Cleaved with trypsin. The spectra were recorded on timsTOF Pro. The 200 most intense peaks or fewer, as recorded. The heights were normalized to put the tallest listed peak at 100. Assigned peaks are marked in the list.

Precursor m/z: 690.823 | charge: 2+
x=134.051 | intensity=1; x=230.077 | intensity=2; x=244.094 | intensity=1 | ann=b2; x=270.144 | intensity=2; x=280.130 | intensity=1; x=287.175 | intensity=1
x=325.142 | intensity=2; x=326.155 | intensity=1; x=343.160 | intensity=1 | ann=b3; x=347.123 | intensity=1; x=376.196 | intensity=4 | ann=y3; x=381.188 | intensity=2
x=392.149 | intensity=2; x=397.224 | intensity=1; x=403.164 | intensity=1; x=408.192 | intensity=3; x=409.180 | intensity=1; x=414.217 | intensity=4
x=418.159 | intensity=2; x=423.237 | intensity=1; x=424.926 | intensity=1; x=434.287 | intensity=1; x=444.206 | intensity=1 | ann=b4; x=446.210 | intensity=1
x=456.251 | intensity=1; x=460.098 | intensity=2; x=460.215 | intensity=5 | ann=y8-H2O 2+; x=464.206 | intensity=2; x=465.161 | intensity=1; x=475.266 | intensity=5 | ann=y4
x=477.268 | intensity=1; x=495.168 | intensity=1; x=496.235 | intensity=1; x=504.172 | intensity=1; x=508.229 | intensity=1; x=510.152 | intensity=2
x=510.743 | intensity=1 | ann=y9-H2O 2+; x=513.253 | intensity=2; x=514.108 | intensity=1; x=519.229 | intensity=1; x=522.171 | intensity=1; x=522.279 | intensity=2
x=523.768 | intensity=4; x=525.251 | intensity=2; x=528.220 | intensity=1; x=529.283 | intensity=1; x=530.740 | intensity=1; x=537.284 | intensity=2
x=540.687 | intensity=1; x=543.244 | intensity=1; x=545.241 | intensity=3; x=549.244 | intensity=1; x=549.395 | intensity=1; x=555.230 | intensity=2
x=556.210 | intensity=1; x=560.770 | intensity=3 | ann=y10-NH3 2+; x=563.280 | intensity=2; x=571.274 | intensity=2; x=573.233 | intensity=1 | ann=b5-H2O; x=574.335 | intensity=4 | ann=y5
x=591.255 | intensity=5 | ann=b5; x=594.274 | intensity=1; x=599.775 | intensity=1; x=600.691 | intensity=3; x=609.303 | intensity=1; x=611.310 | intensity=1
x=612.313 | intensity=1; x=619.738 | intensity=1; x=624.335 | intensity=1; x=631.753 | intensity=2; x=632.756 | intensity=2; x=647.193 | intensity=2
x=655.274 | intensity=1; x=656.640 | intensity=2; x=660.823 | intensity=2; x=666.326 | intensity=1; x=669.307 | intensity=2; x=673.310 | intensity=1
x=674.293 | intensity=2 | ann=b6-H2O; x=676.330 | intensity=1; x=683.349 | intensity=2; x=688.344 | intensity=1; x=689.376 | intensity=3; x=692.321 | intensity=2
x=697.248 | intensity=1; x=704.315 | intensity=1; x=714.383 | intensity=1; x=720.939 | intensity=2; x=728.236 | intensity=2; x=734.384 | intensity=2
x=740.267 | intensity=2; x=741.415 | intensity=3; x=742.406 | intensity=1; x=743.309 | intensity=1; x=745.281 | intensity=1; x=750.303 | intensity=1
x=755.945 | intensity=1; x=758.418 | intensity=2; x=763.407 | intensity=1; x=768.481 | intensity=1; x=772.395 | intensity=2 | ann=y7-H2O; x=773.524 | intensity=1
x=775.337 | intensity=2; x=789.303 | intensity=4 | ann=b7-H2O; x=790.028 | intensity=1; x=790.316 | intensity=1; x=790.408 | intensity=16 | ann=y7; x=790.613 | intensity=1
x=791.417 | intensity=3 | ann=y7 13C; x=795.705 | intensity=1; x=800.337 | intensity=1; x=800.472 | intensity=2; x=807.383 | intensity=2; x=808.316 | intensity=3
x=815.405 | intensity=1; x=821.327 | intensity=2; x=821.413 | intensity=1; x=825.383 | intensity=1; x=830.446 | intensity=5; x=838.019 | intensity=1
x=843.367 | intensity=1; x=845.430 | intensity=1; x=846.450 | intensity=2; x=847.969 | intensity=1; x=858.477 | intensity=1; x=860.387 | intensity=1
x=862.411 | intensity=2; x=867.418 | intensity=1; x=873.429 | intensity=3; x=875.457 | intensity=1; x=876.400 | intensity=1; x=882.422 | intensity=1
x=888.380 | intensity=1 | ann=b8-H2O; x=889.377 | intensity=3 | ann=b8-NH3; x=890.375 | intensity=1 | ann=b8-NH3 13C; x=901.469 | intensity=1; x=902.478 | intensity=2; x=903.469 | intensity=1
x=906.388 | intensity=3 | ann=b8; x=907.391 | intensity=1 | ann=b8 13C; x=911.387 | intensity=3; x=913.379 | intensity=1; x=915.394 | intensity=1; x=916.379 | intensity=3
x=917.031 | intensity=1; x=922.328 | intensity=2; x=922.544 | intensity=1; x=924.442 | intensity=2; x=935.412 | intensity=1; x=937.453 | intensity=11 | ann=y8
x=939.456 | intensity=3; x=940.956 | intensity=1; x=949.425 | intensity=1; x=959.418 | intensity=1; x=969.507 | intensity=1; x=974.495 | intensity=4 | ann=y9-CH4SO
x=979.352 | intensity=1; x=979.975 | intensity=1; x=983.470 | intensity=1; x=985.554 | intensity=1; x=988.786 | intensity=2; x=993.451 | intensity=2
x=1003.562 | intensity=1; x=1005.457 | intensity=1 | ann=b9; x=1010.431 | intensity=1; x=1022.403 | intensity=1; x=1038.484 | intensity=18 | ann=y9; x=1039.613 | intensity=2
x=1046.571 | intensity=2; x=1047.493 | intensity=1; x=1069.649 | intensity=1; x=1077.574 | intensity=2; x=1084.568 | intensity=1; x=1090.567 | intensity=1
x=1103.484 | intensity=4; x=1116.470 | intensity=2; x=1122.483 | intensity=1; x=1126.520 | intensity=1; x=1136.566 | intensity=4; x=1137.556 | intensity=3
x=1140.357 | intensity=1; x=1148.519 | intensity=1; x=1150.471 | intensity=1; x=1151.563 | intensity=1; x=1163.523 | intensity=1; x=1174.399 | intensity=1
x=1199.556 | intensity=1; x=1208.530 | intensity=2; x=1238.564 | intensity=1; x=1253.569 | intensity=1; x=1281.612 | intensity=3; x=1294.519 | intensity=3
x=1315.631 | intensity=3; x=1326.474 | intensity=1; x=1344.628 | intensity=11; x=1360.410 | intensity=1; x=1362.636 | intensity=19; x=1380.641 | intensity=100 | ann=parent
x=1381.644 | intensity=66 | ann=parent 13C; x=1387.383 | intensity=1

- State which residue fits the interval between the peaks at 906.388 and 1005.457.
  Observed difference: 99.069. Matching residue: valine (V). Residue mass: 99.068.

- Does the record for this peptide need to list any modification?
  Yes - oxidation on M5.

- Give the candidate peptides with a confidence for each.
  ENVTM[Oxidation]TDVVSNR
How sure: 0.99

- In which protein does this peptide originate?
  Uncharacterized protein (AM587_10013750, A0A0W8CSU8), residues 105 to 116 (not unique: other genes encoding it, 3).

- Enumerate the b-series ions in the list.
  b2, b3, b4, b5, b8 and b9.

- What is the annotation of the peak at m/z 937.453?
  mz=937.453; ion=y8; description=the last 8 residues (MTDVVSNR), charge 1+

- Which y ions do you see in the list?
  y3, y4, y5, y7, y8 and y9.